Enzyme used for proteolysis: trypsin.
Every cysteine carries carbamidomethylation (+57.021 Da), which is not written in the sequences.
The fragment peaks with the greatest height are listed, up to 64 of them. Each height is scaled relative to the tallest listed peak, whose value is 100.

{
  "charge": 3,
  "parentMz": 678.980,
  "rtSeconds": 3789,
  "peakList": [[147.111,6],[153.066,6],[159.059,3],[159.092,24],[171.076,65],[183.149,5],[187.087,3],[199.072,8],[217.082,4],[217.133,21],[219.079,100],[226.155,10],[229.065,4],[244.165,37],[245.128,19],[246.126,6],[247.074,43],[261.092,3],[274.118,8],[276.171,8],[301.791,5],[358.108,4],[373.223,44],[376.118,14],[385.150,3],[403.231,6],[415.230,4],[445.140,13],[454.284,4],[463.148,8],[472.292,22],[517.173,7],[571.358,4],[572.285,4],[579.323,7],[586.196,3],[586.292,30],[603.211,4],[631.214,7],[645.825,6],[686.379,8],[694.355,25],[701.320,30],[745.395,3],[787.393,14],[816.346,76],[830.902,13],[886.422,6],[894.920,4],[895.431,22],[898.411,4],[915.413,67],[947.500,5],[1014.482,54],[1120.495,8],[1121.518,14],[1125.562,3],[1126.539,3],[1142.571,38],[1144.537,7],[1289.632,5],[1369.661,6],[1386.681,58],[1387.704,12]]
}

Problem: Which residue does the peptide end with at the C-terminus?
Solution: K (lysine).

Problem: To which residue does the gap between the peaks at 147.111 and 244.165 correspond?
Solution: The distance between the peaks is 97.054, which fits the residue mass of proline (P), 97.053.

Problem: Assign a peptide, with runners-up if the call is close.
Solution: DMESWPFKVVDDGNGNPK
Probability: 99%
Other contenders: n/a

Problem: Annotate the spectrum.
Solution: {"147.111": "y1", "159.092": "immonium W", "199.072": "internal ES-H2O", "217.082": "internal ES", "217.133": "internal PF-CO", "219.079": "a2", "226.155": "y2-H2O", "229.065": "b2-H2O", "244.165": "y2", "245.128": "internal PF", "247.074": "b2", "261.092": "internal ME", "274.118": "internal SW", "276.171": "internal FK", "358.108": "b3-H2O", "373.223": "internal PFK", "376.118": "b3", "415.230": "y4", "445.140": "b4-H2O", "463.148": "b4", "472.292": "internal PFKV", "571.358": "internal PFKVV", "586.292": "y6", "631.214": "b5-H2O", "701.320": "y7", "816.346": "y8", "886.422": "y16-NH3^2+", "894.920": "y16^2+", "915.413": "y9", "1014.482": "y10", "1120.495": "b9", "1125.562": "y11-NH3", "1142.571": "y11", "1289.632": "y12", "1369.661": "y13-NH3", "1386.681": "y13"}

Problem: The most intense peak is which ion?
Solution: Ion: a2. m/z: 219.079. Corresponds to the first 2 residues (DM), charge 1+, minus CO.

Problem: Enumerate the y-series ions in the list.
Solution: y1, y2, y4, y6, y7, y8, y9, y10, y11, y12, y13 and y16.